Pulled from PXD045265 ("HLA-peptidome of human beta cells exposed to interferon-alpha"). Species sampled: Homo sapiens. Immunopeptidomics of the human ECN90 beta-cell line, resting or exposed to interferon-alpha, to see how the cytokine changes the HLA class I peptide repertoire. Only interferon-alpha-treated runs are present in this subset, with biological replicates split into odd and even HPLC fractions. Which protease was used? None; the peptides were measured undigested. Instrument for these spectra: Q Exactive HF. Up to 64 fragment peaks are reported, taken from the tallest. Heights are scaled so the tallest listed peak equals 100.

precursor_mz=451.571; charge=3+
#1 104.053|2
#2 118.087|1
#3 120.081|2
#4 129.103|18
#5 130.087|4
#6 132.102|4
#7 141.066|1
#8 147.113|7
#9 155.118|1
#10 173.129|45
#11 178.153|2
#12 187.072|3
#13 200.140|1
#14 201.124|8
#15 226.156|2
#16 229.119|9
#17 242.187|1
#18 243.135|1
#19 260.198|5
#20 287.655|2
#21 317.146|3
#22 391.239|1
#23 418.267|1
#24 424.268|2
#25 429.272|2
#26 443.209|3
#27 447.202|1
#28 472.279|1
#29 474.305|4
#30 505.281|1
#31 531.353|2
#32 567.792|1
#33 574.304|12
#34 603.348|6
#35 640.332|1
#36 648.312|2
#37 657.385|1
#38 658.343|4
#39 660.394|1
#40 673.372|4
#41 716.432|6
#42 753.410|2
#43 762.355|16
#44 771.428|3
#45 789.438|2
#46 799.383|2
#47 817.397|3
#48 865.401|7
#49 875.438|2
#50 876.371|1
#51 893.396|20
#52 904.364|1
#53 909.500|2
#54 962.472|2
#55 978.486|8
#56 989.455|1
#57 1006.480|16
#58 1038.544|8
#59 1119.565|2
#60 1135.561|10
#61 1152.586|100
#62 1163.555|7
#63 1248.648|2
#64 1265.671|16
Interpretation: SLNERFTNMLK, probability 99%
Modified residues: none; Formula: C58H97N17O18S; Monoisotopic mass: 1351.6918 Da; Intensity explained: 57%; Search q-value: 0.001; Protein match: Chromatin target of PRMT1 protein (CHTOP, Q9Y3Y2); Position in protein: 18-28; Measured neutral mass: 1351.691 Da; Order not shown by the fragments: R5-T7
Fragment annotation:
y1: 147.11
y2: 260.20
y3: 391.24
y4: 505.28
y7: 909.50
y8: 1038.54
y9: 1152.59
y10: 1265.67
b2: 201.12
b8: 962.47
y1-H2O: 129.10
y1-NH3: 130.09
y2-H2O: 242.19
y9-NH3: 1135.56
y9-H2O 2+: 567.79
y10-NH3: 1248.65
a2: 173.13
imm(M): 104.05
imm(F): 120.08